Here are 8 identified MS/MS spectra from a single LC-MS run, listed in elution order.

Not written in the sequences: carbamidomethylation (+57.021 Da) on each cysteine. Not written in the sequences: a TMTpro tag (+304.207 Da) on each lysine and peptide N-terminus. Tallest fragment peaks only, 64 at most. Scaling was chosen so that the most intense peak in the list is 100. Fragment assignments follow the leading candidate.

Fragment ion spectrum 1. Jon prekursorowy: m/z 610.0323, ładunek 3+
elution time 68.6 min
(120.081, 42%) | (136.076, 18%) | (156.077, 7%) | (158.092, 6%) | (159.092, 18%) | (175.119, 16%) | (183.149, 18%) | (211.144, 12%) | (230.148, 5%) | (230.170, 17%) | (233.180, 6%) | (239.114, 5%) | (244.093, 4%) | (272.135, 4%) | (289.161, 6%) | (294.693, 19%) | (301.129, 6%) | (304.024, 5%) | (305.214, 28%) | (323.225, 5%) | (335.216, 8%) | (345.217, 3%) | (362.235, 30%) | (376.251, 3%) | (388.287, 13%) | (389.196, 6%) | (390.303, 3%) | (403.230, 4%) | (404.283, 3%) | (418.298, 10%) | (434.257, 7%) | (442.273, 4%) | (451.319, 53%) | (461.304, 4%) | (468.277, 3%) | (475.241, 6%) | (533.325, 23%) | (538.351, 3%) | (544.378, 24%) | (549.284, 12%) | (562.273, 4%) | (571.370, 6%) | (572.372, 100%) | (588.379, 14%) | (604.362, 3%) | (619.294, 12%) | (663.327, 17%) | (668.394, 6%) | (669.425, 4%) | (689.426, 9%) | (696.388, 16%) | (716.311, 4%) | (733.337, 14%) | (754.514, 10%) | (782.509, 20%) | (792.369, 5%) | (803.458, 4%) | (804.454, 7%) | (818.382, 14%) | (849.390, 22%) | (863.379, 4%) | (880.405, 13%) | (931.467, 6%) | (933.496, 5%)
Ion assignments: 451.319: y1+ | 588.379: y2+ | 294.693: y2++ | 689.426: y3+ | 345.217: y3++ | 804.454: y4+ | 933.496: y5+ | 362.235: b1+ | 572.372: b3+ | 669.425: b4+ | 782.509: b5+ | 544.378: a3+ | 754.514: a5+ | 604.362: parent-NH3+++ | 305.214: intact tag
Rank 1: GPLPIIEDTHK, probability 0.99
Monoisotopic mass: 1827.0751 Da
Order taken from the database: P2-L3
Further peaks fit a co-eluting peptide: EDNEGVFNGSWGGR/3 at m/z 609.96, with 175.119: y1+ | 289.161: y3+ | 475.241: y4+ | 549.284: b2+ | 562.273: y5+ | 619.294: y6+ | 663.327: b3+ | 733.337: y7+ | 792.369: b4+ | 849.390: b5+ | 880.405: y8+

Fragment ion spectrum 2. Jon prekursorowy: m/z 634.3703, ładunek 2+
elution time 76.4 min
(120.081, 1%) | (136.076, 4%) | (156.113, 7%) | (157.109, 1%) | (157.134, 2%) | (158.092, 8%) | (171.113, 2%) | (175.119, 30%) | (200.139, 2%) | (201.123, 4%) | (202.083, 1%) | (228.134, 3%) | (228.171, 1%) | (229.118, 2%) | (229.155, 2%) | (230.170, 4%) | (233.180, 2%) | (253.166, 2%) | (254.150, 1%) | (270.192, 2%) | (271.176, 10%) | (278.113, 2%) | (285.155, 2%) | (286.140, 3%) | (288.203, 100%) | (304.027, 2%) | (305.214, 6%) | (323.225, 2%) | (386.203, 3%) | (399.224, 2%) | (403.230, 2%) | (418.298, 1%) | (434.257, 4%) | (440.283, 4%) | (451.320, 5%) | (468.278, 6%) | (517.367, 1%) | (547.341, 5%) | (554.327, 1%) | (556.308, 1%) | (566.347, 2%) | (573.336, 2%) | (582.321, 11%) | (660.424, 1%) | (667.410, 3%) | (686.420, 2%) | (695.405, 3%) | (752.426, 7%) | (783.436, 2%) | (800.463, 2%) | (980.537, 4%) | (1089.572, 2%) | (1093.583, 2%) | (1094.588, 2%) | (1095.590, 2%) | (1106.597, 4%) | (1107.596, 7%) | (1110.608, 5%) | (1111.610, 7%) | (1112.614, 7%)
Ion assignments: 175.119: y1+ | 288.203: y2+ | 403.230: y3+ | 573.336: y5+ | 686.420: y6+ | 800.463: y7+ | 468.278: b1+ | 582.321: b2+ | 695.405: b3+ | 752.426: b4+ | 980.537: b6+ | 157.109: y1-H2O+ | 158.092: y1-NH3+ | 270.192: y2-H2O+ | 271.176: y2-NH3+ | 386.203: y3-NH3+ | 556.308: y5-NH3+ | 783.436: y7-NH3+ | 440.283: a1+ | 554.327: a2+ | 667.410: a3+ | 171.113: internal LG | 200.139: internal NL-CO | 201.123: internal LD-CO | 228.134: internal NL | 229.118: internal LD | 285.155: internal NLG | 286.140: internal GLD | 399.224: internal LGLD | 136.076: immonium Y | 305.214: intact tag
Rank 1: YNLGLDLR, probability 0.99
Monoisotopic mass: 1266.7257 Da
Order taken from the database: none

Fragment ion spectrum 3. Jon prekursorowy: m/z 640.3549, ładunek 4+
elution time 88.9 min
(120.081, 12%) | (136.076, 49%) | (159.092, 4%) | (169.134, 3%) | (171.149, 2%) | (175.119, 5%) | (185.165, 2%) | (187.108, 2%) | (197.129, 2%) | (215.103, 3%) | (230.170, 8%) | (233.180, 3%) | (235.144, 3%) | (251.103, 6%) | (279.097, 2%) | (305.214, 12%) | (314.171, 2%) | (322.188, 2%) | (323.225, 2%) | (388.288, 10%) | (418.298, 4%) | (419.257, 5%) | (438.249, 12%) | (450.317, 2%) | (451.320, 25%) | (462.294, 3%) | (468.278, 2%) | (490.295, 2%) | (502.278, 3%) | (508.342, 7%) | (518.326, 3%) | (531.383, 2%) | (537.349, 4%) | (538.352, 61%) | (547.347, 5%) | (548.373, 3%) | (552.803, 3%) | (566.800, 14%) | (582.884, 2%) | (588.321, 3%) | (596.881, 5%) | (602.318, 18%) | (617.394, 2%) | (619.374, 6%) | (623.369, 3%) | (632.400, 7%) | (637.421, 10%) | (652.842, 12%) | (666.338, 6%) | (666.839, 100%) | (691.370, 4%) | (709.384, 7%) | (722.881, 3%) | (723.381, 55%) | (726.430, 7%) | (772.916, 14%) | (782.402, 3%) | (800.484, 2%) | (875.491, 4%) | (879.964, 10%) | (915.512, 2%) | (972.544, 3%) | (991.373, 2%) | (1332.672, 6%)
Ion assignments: 451.320: y1+ | 538.352: y2+ | 637.421: y3+ | 800.484: y4+ | 915.512: y5+ | 418.298: b1+ | 875.491: b5+ | 438.249: b5++ | 502.278: b6++ | 566.800: b7++ | 602.318: b8++ | 1332.672: b9+ | 666.839: b9++ | 723.381: b10++ | 772.916: b11++ | 879.964: b13++ | 187.108: internal VS | 215.103: internal VD | 251.103: internal DY-CO | 279.097: internal DY | 314.171: internal AEL | 136.076: immonium Y | 305.214: intact tag
Rank 1: LRGEDQEAELVVDYVSK, probability 0.99
Monoisotopic mass: 2557.3885 Da
Order taken from the database: R2-D5

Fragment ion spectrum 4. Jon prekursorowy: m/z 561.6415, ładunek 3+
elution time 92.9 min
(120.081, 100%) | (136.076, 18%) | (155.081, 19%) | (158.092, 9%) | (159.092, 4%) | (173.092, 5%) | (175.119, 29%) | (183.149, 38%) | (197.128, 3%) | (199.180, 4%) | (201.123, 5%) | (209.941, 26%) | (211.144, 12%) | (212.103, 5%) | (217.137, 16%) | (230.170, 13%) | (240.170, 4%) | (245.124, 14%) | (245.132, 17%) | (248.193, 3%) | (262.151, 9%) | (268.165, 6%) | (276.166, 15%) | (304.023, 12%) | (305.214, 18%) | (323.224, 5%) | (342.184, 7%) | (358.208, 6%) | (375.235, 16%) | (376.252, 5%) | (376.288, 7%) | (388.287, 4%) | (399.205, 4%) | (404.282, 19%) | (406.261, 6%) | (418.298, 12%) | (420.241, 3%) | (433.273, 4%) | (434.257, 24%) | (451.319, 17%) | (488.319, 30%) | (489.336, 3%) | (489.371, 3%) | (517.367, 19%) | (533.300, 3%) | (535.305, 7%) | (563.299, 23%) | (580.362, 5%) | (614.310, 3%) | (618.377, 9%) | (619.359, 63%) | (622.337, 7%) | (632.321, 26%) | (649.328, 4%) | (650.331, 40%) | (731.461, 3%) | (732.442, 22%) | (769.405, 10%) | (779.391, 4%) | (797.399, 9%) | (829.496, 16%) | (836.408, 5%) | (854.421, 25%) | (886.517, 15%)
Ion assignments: 175.119: y1+ | 262.151: y2+ | 375.235: y3+ | 488.319: y4+ | 619.359: y5+ | 732.442: y6+ | 829.496: y7+ | 886.517: y8+ | 434.257: b1+ | 563.299: b2+ | 650.331: b3+ | 797.399: b4+ | 854.421: b5+ | 158.092: y1-NH3+ | 245.124: y2-NH3+ | 358.208: y3-NH3+ | 632.321: b3-H2O+ | 779.391: b4-H2O+ | 836.408: b5-H2O+ | 406.261: a1+ | 535.305: a2+ | 622.337: a3+ | 769.405: a4+ | 155.081: internal GP | 183.149: internal PI-CO | 201.123: internal IS | 211.144: internal PI | 217.137: internal IM-CO | 245.132: internal IM | 268.165: internal GPI | 342.184: internal PIM | 399.205: internal GPIM | 120.081: immonium F | 305.214: intact tag
Rank 1: EESFGPIMIISR, probability 0.99
Monoisotopic mass: 1681.9034 Da
Order taken from the database: none

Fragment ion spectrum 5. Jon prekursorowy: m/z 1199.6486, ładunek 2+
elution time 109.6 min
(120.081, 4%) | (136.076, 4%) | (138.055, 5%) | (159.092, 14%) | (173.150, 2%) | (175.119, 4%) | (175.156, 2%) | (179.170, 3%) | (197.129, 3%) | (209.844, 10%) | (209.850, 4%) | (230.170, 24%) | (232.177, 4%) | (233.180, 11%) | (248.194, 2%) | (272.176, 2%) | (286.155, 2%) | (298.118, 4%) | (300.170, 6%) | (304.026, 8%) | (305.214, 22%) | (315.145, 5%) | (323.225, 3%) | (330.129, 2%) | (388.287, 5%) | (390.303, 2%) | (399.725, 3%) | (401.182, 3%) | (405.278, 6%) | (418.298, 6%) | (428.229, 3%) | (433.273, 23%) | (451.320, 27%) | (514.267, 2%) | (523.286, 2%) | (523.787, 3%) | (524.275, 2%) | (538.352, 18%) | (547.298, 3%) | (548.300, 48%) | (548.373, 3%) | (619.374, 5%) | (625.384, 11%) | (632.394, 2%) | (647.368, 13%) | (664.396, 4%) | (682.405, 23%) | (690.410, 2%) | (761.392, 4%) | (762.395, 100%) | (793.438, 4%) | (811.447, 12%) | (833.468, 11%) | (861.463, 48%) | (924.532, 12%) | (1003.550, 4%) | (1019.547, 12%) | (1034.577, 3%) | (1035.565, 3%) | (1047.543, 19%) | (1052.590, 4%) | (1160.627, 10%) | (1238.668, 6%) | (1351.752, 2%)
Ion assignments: 451.320: y1+ | 538.352: y2+ | 625.384: y3+ | 682.405: y4+ | 811.447: y5+ | 924.532: y6+ | 1052.590: y7+ | 1238.668: y8+ | 1351.752: y9+ | 433.273: b1+ | 548.300: b2+ | 647.368: b3+ | 762.395: b4+ | 861.463: b5+ | 1047.543: b6+ | 1160.627: b7+ | 664.396: y4-H2O+ | 793.438: y5-H2O+ | 1034.577: y7-H2O+ | 1035.565: y7-NH3+ | 405.278: a1+ | 619.374: a3+ | 833.468: a5+ | 1019.547: a6+ | 272.176: internal WL-CO | 286.155: internal VW | 300.170: internal WL | 315.145: internal WQ | 330.129: internal DVD | 401.182: internal DVW | 428.229: internal LWQ | 514.267: internal DVWL | 159.092: immonium W | 305.214: intact tag
Rank 1: QDVDVWLWQLEGSSK, probability 0.99
Monoisotopic mass: 2397.2826 Da
Order taken from the database: none

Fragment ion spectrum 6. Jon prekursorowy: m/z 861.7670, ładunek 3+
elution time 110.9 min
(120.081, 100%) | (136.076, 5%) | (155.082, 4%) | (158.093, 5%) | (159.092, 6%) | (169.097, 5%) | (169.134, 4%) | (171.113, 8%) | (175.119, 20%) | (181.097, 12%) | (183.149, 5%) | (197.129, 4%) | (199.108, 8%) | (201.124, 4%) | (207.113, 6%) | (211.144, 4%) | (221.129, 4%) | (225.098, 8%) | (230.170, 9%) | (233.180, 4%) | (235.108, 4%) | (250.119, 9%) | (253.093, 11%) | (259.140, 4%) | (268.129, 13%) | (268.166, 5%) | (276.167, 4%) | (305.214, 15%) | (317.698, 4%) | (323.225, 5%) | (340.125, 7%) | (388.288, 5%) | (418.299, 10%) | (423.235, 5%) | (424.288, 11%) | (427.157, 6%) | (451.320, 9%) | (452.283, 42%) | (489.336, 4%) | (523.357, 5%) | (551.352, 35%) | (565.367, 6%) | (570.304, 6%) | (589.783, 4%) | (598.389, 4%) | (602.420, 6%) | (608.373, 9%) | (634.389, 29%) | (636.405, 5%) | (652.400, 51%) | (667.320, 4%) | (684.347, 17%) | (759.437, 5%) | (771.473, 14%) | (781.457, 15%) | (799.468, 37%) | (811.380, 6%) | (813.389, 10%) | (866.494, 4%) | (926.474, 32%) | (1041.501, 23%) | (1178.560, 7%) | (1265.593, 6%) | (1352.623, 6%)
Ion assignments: 175.119: y1+ | 276.167: y2+ | 423.235: y3+ | 570.304: y4+ | 684.347: y5+ | 813.389: y6+ | 926.474: y7+ | 1041.501: y8+ | 1178.560: y9+ | 589.783: y9++ | 1265.593: y10+ | 1352.623: y11+ | 452.283: b1+ | 551.352: b2+ | 652.400: b3+ | 799.468: b4+ | 158.093: y1-NH3+ | 259.140: y2-NH3+ | 667.320: y5-NH3+ | 634.389: b3-H2O+ | 781.457: b4-H2O+ | 424.288: a1+ | 523.357: a2+ | 771.473: a4+ | 171.113: internal PT-CO | 181.097: internal PT-H2O | 199.108: internal PT | 201.124: internal VT | 207.113: internal SF-CO | 225.098: internal SH | 235.108: internal SF | 253.093: internal HD | 340.125: internal SHD | 427.157: internal SSHD | 120.081: immonium F | 305.214: intact tag
Rank 1: FVTFPTSFSSHDLENFFTR, probability 0.99
Monoisotopic mass: 2582.2766 Da
Order taken from the database: P5-F8

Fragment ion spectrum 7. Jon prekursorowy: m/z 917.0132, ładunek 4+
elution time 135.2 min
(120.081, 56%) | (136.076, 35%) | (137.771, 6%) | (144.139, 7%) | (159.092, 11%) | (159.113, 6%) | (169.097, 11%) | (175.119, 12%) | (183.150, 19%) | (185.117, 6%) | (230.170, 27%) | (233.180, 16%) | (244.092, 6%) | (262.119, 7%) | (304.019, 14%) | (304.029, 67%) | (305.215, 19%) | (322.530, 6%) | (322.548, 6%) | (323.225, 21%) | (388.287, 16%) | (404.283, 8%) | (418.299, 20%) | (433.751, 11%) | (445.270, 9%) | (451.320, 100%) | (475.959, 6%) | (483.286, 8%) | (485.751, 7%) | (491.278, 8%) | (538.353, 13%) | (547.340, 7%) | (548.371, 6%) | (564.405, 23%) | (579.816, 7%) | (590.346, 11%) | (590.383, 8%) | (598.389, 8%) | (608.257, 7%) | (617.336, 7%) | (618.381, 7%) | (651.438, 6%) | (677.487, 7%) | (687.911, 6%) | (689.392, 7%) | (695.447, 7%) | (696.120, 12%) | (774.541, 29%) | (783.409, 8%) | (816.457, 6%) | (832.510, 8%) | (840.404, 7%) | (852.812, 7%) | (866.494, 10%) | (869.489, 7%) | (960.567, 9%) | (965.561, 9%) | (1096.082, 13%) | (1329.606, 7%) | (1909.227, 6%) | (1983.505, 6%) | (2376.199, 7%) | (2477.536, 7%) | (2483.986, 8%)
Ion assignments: 451.320: y1+ | 564.405: y2+ | 677.487: y3+ | 774.541: y4+ | 491.278: b2+ | 590.346: b3+ | 866.494: b5+ | 965.561: b6+ | 1096.082: b16++ | 120.081: immonium F | 136.076: immonium Y | 305.215: intact tag
Rank 1: ADVYLVQVLYHVEELDPSALANFPLLK, probability 0.90
Monoisotopic mass: 3664.0413 Da
Order taken from the database: A1-D2, Y4-L5, Q7-D16, P17-F23

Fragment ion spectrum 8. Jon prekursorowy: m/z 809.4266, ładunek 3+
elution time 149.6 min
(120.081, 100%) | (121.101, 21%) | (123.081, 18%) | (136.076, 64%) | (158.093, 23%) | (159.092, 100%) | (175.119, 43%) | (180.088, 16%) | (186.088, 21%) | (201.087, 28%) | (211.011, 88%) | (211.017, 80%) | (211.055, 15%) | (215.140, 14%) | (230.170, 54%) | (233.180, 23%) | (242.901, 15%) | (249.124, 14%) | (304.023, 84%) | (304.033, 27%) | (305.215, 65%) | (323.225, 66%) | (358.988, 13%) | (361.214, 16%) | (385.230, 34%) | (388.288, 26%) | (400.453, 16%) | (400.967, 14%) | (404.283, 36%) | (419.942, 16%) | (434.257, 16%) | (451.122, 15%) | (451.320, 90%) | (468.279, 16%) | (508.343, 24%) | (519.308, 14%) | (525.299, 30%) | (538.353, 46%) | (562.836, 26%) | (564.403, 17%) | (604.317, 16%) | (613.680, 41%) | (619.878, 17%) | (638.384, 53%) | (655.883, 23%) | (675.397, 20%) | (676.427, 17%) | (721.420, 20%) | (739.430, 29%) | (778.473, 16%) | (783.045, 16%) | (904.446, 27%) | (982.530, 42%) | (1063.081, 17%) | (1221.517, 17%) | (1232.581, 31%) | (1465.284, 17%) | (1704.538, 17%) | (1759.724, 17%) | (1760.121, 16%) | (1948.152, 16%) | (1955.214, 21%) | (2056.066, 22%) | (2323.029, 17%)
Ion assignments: 175.119: y1+ | 904.446: y7+ | 1232.581: y11+ | 468.279: b1+ | 525.299: b2+ | 638.384: b3+ | 739.430: b4+ | 982.530: b6+ | 158.093: y1-NH3+ | 721.420: b4-H2O+ | 120.081: immonium F | 136.076: immonium Y | 159.092: immonium W | 305.215: intact tag
Rank 1: YGITWGVLGAAEFCLHTAR, probability 0.90
Monoisotopic mass: 2425.2537 Da
Order taken from the database: W5-G6, V7-L8, G9-E12, F13-A18

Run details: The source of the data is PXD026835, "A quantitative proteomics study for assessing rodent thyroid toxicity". Sampled organism(s): Rattus norvegicus. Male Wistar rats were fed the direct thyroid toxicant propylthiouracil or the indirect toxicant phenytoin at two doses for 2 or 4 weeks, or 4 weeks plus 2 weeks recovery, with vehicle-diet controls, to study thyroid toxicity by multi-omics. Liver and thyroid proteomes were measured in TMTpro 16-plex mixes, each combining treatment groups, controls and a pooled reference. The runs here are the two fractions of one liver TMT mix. Conditions of this sample: strain: Wistar (RjHan:WI), male; material: liver; fraction: 2. Proteins were subjected to digestion with trypsin. Acquired on Q Exactive HF with HCD.